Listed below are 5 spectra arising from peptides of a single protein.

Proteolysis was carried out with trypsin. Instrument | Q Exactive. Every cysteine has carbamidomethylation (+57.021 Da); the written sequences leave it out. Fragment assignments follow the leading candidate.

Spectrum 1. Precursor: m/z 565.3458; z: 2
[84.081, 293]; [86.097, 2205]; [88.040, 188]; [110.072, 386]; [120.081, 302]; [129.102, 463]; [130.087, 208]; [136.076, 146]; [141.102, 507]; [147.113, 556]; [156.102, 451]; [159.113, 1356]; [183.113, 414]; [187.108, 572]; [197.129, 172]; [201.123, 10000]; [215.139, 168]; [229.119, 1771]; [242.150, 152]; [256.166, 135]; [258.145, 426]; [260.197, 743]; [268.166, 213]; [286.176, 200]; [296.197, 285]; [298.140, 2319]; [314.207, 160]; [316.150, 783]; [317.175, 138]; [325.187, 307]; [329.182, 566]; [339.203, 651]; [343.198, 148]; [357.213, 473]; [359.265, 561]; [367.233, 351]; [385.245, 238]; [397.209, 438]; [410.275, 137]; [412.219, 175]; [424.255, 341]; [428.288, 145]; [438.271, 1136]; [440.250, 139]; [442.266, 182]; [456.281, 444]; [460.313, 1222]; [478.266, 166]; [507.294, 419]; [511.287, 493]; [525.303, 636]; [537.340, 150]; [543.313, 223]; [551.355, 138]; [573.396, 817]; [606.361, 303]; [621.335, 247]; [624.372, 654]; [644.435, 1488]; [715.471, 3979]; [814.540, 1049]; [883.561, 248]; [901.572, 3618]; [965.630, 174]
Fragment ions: y1 147.113, y2 260.197, y3 359.265, y4 460.313, y5 573.396, y6 644.435, y7 715.471, y8 814.540, y9 901.572, b2 229.119, b3 316.150, y1-H2O 129.102, y1-NH3 130.087, y6-NH3++ 314.207, y9-H2O 883.561, b3-H2O 298.140, b4-H2O 397.209, a1 88.040, a2 201.123, internal SV-CO 159.113, internal SV 187.108, internal LT-H2O 197.129, internal LT 215.139, internal VAA 242.150, internal AAL 256.166, internal SVA 258.145, internal ALT-H2O 268.166, internal ALT 286.176, internal SVAA 329.182, internal AALT 357.213, internal ALTV 385.245, immonium K-NH3 84.081, immonium L/I 86.097
Proposed peptide: DISVAALTVLK
Estimated probability: 99%

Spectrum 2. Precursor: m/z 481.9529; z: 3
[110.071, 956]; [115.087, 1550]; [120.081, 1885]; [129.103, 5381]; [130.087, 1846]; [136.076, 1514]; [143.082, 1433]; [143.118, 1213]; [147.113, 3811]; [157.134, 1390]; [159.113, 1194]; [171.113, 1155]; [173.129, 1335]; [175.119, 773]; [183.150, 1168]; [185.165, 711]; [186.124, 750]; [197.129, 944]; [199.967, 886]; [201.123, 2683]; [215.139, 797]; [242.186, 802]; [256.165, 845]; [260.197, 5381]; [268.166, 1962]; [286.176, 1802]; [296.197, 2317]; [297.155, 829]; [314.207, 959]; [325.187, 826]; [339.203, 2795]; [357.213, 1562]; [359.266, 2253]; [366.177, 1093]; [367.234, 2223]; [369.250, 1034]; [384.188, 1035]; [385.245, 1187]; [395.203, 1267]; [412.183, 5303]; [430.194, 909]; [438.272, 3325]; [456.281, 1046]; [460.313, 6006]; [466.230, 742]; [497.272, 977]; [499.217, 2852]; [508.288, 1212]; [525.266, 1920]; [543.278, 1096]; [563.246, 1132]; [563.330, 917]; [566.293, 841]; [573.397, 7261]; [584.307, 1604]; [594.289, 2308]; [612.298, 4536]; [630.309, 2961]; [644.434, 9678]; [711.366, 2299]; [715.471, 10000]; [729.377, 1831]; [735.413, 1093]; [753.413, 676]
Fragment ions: y1 147.113, y2 260.197, y3 359.266, y4 460.313, y5 573.397, y6 644.434, y7 715.471, b4 430.194, b5 543.278, b6 630.309, b7 729.377, y1-H2O 129.103, y1-NH3 130.087, y2-H2O 242.186, y6-NH3++ 314.207, b3-H2O 297.155, b4-H2O 412.183, b5-H2O 525.266, b6-H2O 612.298, b7-H2O 711.366, internal AA-CO 115.087, internal AA 143.082, internal VA-CO 143.118, internal VA 171.113, internal IS-CO 173.129, internal GK 186.124, internal LT-H2O 197.129, internal IS 201.123, internal LT 215.139, internal AAL 256.165, internal ALT-H2O 268.166, internal ALT 286.176, internal KDI 357.213, internal ALTV 385.245
Proposed peptide: EGKDISVAALTVLK
Estimated probability: 99%

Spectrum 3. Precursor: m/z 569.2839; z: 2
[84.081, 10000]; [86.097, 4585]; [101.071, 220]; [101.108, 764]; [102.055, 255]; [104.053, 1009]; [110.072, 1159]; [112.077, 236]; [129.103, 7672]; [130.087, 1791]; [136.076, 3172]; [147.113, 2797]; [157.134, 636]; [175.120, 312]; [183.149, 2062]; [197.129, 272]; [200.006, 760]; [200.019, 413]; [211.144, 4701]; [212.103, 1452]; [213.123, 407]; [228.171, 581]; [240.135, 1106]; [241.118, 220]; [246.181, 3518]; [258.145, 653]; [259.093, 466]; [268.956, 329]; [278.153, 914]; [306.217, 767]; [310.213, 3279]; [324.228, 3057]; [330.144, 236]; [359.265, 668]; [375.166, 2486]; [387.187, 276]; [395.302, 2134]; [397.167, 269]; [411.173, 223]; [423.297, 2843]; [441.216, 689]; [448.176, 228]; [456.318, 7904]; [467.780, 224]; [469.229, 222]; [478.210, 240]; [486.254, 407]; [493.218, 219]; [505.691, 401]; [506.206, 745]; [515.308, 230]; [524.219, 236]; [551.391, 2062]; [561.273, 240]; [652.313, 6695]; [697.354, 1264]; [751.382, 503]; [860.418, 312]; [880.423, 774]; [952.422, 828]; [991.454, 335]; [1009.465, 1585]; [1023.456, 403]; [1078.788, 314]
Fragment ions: y1 147.113, y2 278.153, y3 441.216, y5 652.313, y6 751.382, y7 880.423, y8 1009.465, b2 258.145, b3 387.187, b4 486.254, b6 697.354, b7 860.418, b8 991.454, y1-H2O 129.103, y1-NH3 130.087, b2-H2O 240.135, b2-NH3 241.118, b4-NH3 469.229, a1 101.108, internal PNY 375.166, internal PNYM 506.206, immonium K-NH3 84.081, immonium E 102.055, immonium M 104.053, immonium Y 136.076
Proposed peptide: KEEVPNYMK
Estimated probability: 99%

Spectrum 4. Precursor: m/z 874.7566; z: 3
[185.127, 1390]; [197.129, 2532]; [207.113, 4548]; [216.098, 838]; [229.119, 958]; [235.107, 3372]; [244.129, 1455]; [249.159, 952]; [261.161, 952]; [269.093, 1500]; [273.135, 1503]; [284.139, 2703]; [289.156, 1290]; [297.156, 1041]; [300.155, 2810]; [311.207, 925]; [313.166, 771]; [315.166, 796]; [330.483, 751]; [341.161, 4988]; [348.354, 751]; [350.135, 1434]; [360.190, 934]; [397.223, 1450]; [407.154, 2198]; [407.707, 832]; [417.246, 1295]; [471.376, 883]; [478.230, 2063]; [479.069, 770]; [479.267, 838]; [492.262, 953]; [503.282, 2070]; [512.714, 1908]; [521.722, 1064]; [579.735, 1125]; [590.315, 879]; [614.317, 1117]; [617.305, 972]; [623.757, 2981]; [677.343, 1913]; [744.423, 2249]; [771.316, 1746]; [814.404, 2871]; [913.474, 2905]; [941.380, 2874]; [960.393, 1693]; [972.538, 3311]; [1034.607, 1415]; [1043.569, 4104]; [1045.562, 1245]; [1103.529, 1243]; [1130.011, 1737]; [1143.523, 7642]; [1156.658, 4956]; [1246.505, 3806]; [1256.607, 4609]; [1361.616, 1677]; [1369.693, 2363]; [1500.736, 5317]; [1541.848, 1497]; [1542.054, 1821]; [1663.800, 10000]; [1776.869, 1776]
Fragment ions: y5 503.282, y6 590.315, y7 677.343, y8 814.404, y8++ 407.707, y9 913.474, y11 1143.523, y12 1256.607, y13 1369.693, y14 1500.736, y15 1663.800, y16 1776.869, b2 235.107, b3 350.135, b4 407.154, a2 207.113, internal GPW 341.161, internal PWI 397.223
Proposed peptide: YADGVGPWIYMLIDDVHSSADAVK
Estimated probability: 99%

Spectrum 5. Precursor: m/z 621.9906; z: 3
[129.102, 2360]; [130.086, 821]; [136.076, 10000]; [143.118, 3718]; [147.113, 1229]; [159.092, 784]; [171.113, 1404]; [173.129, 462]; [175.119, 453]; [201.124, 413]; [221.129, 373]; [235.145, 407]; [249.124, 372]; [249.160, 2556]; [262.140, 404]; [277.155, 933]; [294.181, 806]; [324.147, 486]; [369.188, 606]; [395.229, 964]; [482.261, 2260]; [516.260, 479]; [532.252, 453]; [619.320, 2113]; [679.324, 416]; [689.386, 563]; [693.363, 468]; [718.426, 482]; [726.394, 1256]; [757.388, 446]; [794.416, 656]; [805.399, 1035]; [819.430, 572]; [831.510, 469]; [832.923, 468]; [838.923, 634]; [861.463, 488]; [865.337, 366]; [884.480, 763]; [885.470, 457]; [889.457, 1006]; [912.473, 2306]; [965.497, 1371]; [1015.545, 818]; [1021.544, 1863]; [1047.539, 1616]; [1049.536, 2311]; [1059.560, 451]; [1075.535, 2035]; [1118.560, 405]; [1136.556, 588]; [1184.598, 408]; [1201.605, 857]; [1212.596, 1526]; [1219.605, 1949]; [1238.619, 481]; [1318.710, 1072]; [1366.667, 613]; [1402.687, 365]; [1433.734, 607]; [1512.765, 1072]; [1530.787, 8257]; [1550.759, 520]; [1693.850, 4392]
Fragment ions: y1 147.113, y2 294.181, y3 395.229, y4 482.261, y5 619.320, y6 805.399, y8 1015.545, y10 1318.710, y11 1433.734, y12 1530.787, y13 1693.850, b2 171.113, b9 1059.560, y1-H2O 129.102, y1-NH3 130.086, y2-NH3 277.155, y12-H2O 1512.765, y12-NH3++ 757.388, y13-NH3++ 838.923, a2 143.118, internal TF-CO 221.129, internal TF 249.124, internal WH 324.147, internal PDR 369.188, internal PDRF 516.260, internal YPDR 532.252, internal PDRFPL 726.394, immonium Y 136.076, immonium W 159.092
Proposed peptide: AVYPDRFPLWHSTFK
Estimated probability: 99%

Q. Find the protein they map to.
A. glycerophosphodiester phosphodiesterase (glpQ, A0AAE6IW36, Treponema phagedenis).

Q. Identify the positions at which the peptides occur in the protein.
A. AVYPDRFPLWHSTFK (125-139), EGKDISVAALTVLK (176-189), DISVAALTVLK (179-189), YADGVGPWIYMLIDDVHSSADAVK (268-291), KEEVPNYMK (313-321).

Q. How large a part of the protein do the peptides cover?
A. Covered residues: 62/357 (17%).